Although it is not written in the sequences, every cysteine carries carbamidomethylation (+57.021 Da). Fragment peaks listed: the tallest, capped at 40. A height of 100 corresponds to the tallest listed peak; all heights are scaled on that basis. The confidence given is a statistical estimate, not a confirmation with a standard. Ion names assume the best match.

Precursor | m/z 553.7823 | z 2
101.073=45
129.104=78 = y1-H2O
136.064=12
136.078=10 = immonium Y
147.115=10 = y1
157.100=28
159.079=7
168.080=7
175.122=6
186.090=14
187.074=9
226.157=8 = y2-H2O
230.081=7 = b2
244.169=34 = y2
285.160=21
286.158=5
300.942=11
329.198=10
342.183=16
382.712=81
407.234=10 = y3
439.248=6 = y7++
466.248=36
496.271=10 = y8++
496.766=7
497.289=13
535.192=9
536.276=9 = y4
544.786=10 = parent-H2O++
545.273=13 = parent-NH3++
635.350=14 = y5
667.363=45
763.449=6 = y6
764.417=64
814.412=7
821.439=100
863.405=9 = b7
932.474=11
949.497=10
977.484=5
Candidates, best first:
* N(+0.98)NNKVEYPK, tentative, 50%
* NN(+0.98)NKVEYPK, tentative, 45%
Measured neutral mass: 1105.550 Da

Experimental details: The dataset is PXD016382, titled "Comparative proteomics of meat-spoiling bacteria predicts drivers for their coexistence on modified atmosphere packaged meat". Sample details: material: bacterial cells; medium: meat simulation medium; time: exponential growth phase. Digestion protease: trypsin. Measured on Q Exactive HF-X (HCD).